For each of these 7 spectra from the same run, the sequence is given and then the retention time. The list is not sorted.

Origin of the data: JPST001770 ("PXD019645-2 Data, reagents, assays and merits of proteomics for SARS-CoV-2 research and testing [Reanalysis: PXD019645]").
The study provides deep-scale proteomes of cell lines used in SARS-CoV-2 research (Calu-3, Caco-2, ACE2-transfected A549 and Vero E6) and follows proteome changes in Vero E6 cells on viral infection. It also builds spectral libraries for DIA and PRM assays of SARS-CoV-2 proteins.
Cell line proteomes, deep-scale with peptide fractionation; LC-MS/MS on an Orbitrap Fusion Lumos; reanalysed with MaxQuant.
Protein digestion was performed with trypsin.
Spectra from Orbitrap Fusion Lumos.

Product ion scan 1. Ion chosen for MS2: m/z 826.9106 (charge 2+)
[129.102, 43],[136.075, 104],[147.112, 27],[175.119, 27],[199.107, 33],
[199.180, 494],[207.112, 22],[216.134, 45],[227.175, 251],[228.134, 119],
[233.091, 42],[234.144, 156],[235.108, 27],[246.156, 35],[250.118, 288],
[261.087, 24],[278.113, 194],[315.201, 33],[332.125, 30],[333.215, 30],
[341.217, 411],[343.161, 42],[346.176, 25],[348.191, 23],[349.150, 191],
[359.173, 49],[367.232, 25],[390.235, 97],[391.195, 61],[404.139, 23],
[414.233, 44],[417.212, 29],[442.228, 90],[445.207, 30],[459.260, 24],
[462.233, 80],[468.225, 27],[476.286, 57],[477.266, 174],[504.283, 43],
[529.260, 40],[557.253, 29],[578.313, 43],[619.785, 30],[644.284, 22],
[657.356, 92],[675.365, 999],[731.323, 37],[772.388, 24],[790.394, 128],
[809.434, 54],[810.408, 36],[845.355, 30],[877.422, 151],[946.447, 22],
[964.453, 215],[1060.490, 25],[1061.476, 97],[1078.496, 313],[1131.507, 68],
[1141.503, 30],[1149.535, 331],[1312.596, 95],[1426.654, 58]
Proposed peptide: IINYANSSDPTSGVSK (0.99)
Peak labels: 129.10 = y1-H2O+; 136.08 = Imm-Y; 147.11 = y1+; 199.11 = PT internal; 199.18 = a2+; 207.11 = YA-CO internal; 216.13 = y2-H2O+; 227.18 = b2+; 228.13 = IN internal; 234.14 = y2+; 235.11 = YA internal; 250.12 = NY-CO internal; 278.11 = NY internal; 315.20 = y3-H2O+; 333.22 = y3+; 341.22 = b3+; 343.16 = PTSG internal; 349.15 = NYA internal; 390.24 = y4+; 391.20 = INY internal; 404.14 = NSSD internal; 442.23 = PTSGV internal; 459.26 = y5-H2O+; 462.23 = INYA internal; 476.29 = a4+; 477.27 = y5+; 504.28 = b4+; 529.26 = PTSGVS internal; 578.31 = y6+; 657.36 = y7-H2O+; 675.37 = y7+; 772.39 = y8-H2O+; 790.39 = y8+; 877.42 = y9+; 946.45 = y10-H2O+; 964.45 = y10+; 1060.49 = y11-H2O+; 1061.48 = y11-NH3+; 1078.50 = y11+; 1149.54 = y12+; 1312.60 = y13+; 1426.65 = y14+
tR = 7.5 min

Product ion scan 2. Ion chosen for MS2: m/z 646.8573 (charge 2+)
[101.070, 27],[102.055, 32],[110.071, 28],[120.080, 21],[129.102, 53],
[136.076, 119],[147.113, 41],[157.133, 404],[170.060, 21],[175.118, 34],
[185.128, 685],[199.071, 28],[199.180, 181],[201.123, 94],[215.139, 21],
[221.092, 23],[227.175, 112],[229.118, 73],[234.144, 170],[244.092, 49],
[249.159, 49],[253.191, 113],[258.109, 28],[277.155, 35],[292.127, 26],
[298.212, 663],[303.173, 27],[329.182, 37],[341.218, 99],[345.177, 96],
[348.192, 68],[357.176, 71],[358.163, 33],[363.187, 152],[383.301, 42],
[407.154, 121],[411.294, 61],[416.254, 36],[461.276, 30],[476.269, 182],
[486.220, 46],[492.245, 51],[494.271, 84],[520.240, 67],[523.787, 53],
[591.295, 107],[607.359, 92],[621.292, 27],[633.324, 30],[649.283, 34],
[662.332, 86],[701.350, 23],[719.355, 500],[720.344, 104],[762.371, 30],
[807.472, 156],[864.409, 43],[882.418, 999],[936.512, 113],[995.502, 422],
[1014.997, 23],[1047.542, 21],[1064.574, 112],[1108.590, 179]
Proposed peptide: ALLLYGADIESK (0.99)
Peak labels: 102.06 = Imm-E; 129.10 = y1-H2O+; 136.08 = Imm-Y; 147.11 = y1+; 157.13 = a2+; 185.13 = b2+; 199.18 = LL-CO internal; 201.12 = DI-CO internal; 221.09 = YG internal; 227.18 = LL internal; 229.12 = DI internal; 234.14 = y2+; 244.09 = GAD internal; 249.16 = LY-CO internal; 277.16 = LY internal; 292.13 = YGA internal; 298.21 = b3+; 345.18 = y3-H2O+; 357.18 = GADI internal; 358.16 = DIE internal; 363.19 = y3+; 383.30 = a4+; 407.15 = YGAD internal; 411.29 = b4+; 476.27 = y4+; 591.30 = y5+; 662.33 = y6+; 701.35 = y7-H2O+; 719.36 = y7+; 864.41 = y8-H2O+; 882.42 = y8+; 995.50 = y9+; 1108.59 = y10+
tR = 12.4 min

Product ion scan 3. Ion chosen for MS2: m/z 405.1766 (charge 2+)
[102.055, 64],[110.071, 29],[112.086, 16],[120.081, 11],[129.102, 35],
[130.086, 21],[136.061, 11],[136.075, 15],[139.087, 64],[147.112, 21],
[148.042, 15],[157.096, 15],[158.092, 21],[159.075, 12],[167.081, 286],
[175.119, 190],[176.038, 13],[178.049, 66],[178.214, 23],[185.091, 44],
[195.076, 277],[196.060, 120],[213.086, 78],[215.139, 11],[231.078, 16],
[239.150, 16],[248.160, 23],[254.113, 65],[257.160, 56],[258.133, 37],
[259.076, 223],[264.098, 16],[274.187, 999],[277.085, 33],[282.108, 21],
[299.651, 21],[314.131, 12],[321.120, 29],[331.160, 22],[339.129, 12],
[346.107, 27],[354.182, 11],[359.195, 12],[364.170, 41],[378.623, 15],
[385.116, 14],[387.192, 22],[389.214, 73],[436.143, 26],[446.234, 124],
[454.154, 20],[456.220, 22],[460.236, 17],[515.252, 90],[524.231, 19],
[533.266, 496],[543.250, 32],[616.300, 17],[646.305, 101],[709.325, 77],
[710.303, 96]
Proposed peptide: EM(ox)SGDVR (0.99)
Peak labels: 102.06 = a1+; 112.09 = Imm-R-NH3; 158.09 = y1-NH3+; 175.12 = y1+; 213.09 = b2-CH4SO+; 257.16 = y2-NH3+; 258.13 = y5-H2O++; 259.08 = b2-H2O+; 274.19 = y2+; 277.09 = b2+; 346.11 = b3-H2O+; 389.21 = y3+; 446.23 = y4+; 515.25 = y5-H2O+; 533.27 = y5+; 616.30 = y6-CH4SO+
tR = 2.5 min

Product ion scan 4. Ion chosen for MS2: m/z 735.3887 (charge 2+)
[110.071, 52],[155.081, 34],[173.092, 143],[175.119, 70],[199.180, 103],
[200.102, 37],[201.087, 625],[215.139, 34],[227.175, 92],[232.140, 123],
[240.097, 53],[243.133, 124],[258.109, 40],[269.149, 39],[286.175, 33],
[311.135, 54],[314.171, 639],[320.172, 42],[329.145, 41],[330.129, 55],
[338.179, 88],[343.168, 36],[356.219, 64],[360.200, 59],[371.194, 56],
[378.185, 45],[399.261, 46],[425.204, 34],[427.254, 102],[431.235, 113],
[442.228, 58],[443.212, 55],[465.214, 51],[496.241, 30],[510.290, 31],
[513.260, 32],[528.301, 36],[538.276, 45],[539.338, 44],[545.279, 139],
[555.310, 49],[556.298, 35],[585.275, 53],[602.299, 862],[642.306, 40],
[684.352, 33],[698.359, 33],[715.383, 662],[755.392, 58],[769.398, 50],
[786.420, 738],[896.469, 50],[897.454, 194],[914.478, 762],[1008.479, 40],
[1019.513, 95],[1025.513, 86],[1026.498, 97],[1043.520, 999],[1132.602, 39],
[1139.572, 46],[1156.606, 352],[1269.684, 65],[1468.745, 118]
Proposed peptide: AELLEQALGNAQGR (0.99)
Peak labels: 173.09 = a2+; 175.12 = y1+; 199.18 = LL-CO internal; 200.10 = QA internal; 201.09 = b2+; 215.14 = EL-CO internal; 227.18 = LL internal; 232.14 = y2+; 240.10 = EQ-H2O internal; 243.13 = EL internal; 258.11 = EQ internal; 286.18 = a3+; 311.14 = EQA-H2O internal; 314.17 = b3+; 329.15 = EQA internal; 343.17 = y3-NH3+; 356.22 = ELL internal; 360.20 = y3+; 371.19 = LEQ internal; 399.26 = a4+; 427.25 = b4+; 431.24 = y4+; 442.23 = LEQA internal; 513.26 = y10-H2O++; 528.30 = a5+; 545.28 = y5+; 556.30 = b5+; 585.28 = y6-NH3+; 602.30 = y6+; 684.35 = b6+; 698.36 = y7-NH3+; 715.38 = y7+; 755.39 = b7+; 769.40 = y8-NH3+; 786.42 = y8+; 897.45 = y9-NH3+; 914.48 = y9+; 1025.51 = y10-H2O+; 1026.50 = y10-NH3+; 1043.52 = y10+; 1139.57 = y11-NH3+; 1156.61 = y11+; 1269.68 = y12+
tR = 11.0 min

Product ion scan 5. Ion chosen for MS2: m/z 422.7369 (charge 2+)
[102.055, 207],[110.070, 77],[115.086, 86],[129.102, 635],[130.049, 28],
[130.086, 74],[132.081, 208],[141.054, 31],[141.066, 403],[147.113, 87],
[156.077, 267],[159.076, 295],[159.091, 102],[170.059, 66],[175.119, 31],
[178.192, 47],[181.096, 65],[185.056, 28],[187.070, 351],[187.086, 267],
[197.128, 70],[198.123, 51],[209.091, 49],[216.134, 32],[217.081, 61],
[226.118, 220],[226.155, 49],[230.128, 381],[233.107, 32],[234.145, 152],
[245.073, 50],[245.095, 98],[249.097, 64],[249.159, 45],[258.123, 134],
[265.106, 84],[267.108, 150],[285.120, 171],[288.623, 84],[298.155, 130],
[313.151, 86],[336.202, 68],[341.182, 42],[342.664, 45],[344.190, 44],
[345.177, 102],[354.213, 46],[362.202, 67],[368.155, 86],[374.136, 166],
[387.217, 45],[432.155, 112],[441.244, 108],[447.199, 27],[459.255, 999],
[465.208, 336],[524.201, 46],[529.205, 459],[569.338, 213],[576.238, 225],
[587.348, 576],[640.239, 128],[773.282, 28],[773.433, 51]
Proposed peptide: AWKPQSK (0.99)
Peak labels: 129.10 = y1-H2O+; 130.09 = y1-NH3+; 147.11 = y1+; 159.09 = Imm-W; 216.13 = y2-H2O+; 230.13 = y4++; 234.15 = y2+; 258.12 = b2+; 313.15 = PQS internal; 344.19 = y3-H2O+; 345.18 = y3-NH3+; 354.21 = KPQ internal; 362.20 = y3+; 387.22 = y6++; 441.24 = y4-H2O+; 459.26 = y4+; 569.34 = y5-H2O+; 587.35 = y5+; 773.43 = y6+
tR = 2.6 min

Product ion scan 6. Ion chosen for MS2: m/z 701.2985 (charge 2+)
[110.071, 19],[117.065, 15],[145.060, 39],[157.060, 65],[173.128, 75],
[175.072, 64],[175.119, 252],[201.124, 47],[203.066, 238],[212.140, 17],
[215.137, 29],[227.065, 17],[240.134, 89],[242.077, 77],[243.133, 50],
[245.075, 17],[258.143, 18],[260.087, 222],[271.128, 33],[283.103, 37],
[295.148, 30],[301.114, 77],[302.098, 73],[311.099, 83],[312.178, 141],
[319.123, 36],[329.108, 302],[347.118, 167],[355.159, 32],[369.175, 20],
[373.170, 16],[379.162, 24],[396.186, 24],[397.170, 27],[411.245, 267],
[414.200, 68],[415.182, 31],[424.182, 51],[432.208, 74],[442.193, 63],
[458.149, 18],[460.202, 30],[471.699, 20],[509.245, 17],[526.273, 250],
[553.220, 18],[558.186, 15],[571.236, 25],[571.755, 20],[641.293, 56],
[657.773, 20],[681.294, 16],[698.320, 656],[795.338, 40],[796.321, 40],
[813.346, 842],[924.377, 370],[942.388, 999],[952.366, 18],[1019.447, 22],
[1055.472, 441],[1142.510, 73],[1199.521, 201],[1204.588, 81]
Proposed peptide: SDGSLEDGDDVHR (0.99)
Peak labels: 110.07 = Imm-H; 117.07 = GS-CO internal; 145.06 = GS internal; 173.13 = SL-CO internal; 175.07 = a2+; 175.12 = y1+; 201.12 = SL internal; 203.07 = b2+; 215.14 = LE-CO internal; 227.07 = ED-H2O internal; 240.13 = GSL-H2O internal; 242.08 = b3-H2O+; 243.13 = LE internal; 245.08 = ED internal; 258.14 = GSL internal; 260.09 = b3+; 295.15 = y2-NH3+; 302.10 = EDG internal; 312.18 = y2+; 319.12 = a4+; 329.11 = b4-H2O+; 347.12 = b4+; 373.17 = DGSL internal; 411.25 = y3+; 415.18 = LEDG internal; 432.21 = a5+; 442.19 = b5-H2O+; 460.20 = b5+; 471.70 = y8++; 509.25 = y4-NH3+; 526.27 = y4+; 571.24 = b6-H2O+; 571.76 = y10++; 641.29 = y5+; 657.77 = y12++; 681.29 = y6-NH3+; 698.32 = y6+; 795.34 = y7-H2O+; 796.32 = y7-NH3+; 813.35 = y7+; 924.38 = y8-H2O+; 942.39 = y8+; 1055.47 = y9+; 1142.51 = y10+; 1199.52 = y11+
tR = 4.3 min

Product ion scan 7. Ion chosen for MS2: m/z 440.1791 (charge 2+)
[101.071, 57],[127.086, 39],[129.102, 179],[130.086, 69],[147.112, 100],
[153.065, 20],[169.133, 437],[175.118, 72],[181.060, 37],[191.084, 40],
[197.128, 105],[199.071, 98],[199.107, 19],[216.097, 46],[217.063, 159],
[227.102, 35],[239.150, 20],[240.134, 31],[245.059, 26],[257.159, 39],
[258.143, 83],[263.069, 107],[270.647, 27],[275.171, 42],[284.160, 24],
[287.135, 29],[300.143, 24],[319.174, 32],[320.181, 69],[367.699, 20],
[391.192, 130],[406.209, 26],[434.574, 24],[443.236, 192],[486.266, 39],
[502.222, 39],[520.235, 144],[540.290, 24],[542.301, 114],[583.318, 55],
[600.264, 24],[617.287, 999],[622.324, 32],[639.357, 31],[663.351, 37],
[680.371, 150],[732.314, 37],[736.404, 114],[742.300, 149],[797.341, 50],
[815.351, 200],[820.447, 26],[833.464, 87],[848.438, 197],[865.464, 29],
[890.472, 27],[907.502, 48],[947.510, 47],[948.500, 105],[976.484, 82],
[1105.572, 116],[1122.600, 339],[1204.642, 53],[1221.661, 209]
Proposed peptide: M(ox)DPESER (0.99)
Peak labels: 175.12 = y1+; 199.07 = b2-CH4SO+; 245.06 = b2-H2O+; 263.07 = b2+; 287.14 = y2-NH3+; 300.14 = y5-H2O++; 391.19 = y3+; 502.22 = y4-H2O+; 520.24 = y4+; 600.26 = y5-NH3+; 617.29 = y5+; 732.31 = y6+
tR = 2.6 min